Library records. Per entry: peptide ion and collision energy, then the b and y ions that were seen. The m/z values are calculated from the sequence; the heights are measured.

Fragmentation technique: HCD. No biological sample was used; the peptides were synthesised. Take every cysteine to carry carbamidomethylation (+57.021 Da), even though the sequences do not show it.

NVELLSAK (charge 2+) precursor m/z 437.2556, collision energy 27
147.113 4 y1
214.119 22 b2
218.150 5 y2
305.182 20 y3
343.161 5 b3
380.234 3 y7++
418.266 13 y4
456.245 1 b4
531.350 26 y5
660.393 100 y6
759.461 7 y7

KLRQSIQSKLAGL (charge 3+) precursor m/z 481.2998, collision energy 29
132.102 57 y1
189.123 72 y2
242.186 3 b2
260.160 15 y3
263.677 5 b4++
307.193 22 b5++
358.719 10 y7++
363.735 87 b6++
373.245 8 y4
398.287 3 b3
415.261 3 y8++
427.764 31 b7++
471.280 13 b8++
501.340 18 y5
526.346 4 b4
535.327 34 b9++
588.372 80 y6
591.870 48 b10++
600.857 49 y11++
613.378 18 b5
627.388 65 b11++
655.899 41 b12++
657.399 100 y12++
716.430 81 y7
726.462 22 b6
829.514 4 y8
854.521 9 b7
941.553 7 b8

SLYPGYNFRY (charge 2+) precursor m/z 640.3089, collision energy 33
182.081 9 y1
201.123 19 b2
338.182 2 y2
364.187 3 b3
458.719 48 y7++
485.251 2 y3
540.251 7 y8++
549.772 1 b9++
599.294 6 y4
762.357 9 y5
819.378 33 y6
916.431 100 y7
1079.495 14 y8

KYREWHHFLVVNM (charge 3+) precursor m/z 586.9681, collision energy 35
150.058 94 y1
264.101 23 y2
292.166 3 b2
450.727 4 b6++
519.257 44 b7++
577.309 3 b4
592.791 78 b8++
649.333 100 b9++
698.867 67 b10++
748.401 15 b11++
763.389 4 b5
805.423 10 b12++
900.448 15 b6
1037.506 5 b7

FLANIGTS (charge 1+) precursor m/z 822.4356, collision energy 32
207.098 6 y2
261.160 100 b2
264.119 5 y3
332.197 48 b3
377.203 6 y4
446.240 86 b4
491.246 5 y5
559.324 40 b5
562.283 4 y6
616.345 3 b6
717.393 3 b7

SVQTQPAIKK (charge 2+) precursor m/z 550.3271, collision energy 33
147.113 21 y1
187.108 41 b2
275.208 30 y2
315.166 20 b3
388.292 9 y3
416.214 9 b4
457.277 20 y8++
459.329 5 y4
506.811 5 y9++
544.273 3 b5
556.382 100 y5
684.440 14 y6
785.488 76 y7
825.446 3 b8
913.547 73 y8

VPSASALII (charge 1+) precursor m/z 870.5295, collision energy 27
197.128 3 b2
245.186 3 y2
284.160 2 b3
355.198 8 b4
442.230 7 b5
513.267 40 b6
626.351 100 b7
739.435 58 b8
771.461 5 y8

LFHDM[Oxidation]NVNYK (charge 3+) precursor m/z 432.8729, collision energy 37
147.113 95 y1
261.160 3 b2
310.176 100 y2
330.644 1 b5++
387.666 2 b6++
392.687 1 y6++
398.219 27 b3
424.219 79 y3
513.246 35 b4
518.729 17 y8++
523.287 18 y4
592.264 1 y9++
637.330 12 y5
660.281 18 b5
774.324 10 b6
784.366 3 y6
899.393 10 y7

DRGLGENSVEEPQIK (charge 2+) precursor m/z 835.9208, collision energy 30
147.113 32 y1
260.197 36 y2
272.135 6 b2
329.157 2 b3
388.255 4 y3
415.194 3 b8++
442.241 4 b4
464.728 4 b9++
485.308 100 y4
499.262 2 b5
529.249 8 b10++
593.770 8 b11++
614.351 14 y5
628.305 11 b6
642.297 5 b12++
706.326 11 b13++
742.348 5 b7
743.393 7 y6
762.868 6 b14++
778.407 45 y14++
829.380 9 b8
842.462 2 y7
928.448 25 b9
1043.537 5 y9
1057.491 41 b10
1186.533 94 b11
1229.601 5 y11
1283.586 2 b12
1399.706 2 y13
1411.645 16 b13
1524.729 5 b14

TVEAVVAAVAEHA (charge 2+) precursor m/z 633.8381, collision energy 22
201.123 64 b2
227.114 6 y2
330.166 29 b3
356.156 8 y3
384.206 1 y8++
401.203 48 b4
427.194 35 y4
433.740 2 y9++
500.271 52 b5
526.262 28 y5
533.780 19 y11++
589.314 11 b12++
597.299 46 y6
599.340 22 b6
668.336 65 y7
670.377 17 b7
741.414 12 b8
767.405 100 y8
840.483 11 b9
866.473 34 y9
911.520 4 b10
937.510 32 y10
1066.553 69 y11